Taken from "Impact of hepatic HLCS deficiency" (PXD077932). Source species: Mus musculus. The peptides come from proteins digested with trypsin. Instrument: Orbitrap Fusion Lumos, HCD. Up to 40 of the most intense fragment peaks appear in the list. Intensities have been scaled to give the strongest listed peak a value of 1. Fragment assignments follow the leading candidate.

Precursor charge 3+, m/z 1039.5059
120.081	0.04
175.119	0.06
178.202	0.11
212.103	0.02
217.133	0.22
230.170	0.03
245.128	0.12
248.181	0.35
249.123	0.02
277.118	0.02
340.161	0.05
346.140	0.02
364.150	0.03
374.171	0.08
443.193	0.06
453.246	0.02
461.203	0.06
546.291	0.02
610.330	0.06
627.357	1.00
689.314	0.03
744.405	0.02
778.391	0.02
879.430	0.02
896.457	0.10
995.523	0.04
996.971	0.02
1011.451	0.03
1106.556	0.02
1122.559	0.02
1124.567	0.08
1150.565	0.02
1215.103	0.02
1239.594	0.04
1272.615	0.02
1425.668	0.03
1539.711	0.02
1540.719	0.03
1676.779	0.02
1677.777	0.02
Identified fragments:
120.081 → imm F
175.119 → y1
212.103 → int PN
230.170 → whole tag
249.123 → int FE-CO
277.118 → int FE
340.161 → int PNQ
346.140 → int FES-H2O
364.150 → int FES
453.246 → int PNQL
610.330 → y5-NH3
627.357 → y5
879.430 → y8-NH3
896.457 → y8
995.523 → y9
996.971 → b15++
1106.556 → y10-H2O
1124.567 → y10
1239.594 → y11
1425.668 → y12
1539.711 → y13
1540.719 → y13 M+1
1676.779 → y14
1677.777 → y14 M+1
Proposed peptide: [TMT6plex]-PFESIDQGHVTHNWDEVGPDPNQLR [high]
PTMs: a TMT 6/10/11-plex tag on the N-terminus
Formula: C134[13C]4H203N38[15N]O44
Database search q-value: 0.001
Source protein: Homogentisate 1,2-dioxygenase (Hgd, O09173)
Location: 72-96
Organism: Mus musculus
Neutral mass: 3115.496 Da
Residues the ladder does not order: P1-T11, G18-D20, P21-L24